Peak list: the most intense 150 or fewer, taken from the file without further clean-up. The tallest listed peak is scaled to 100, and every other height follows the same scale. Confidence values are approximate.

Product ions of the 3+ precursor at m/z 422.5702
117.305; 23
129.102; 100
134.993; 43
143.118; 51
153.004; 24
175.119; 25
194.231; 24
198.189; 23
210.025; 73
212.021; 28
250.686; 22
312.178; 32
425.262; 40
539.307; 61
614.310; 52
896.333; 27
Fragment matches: 143.12 (a2); 175.12 (y1); 312.18 (y2); 425.26 (y3); 539.31 (y4); 614.31 (b6)
Peptide call: GLKEDAINLHR (99%)
Formula: C54H92N18O17
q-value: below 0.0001
Protein: NAD(P)-dependent malic enzyme (ytsJ, A0A060HL99)
Position in protein: 2-12
Taxon: Nitrososphaera viennensis
Stretches of unproven order: G1-A6

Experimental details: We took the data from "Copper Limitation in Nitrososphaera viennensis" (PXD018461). The sample analysed here came from Nitrososphaera viennensis EN76. Conditions of this sample: strain: EN76; material: cells; treatment: copper limitation (TETA chelator); time: 13 days; extract: TRIzol protein extract. Cleavage enzyme: trypsin. Data were collected on Q Exactive Plus. Processing: isotope clusters collapsed and converted to charge 1; other peaks left as measured.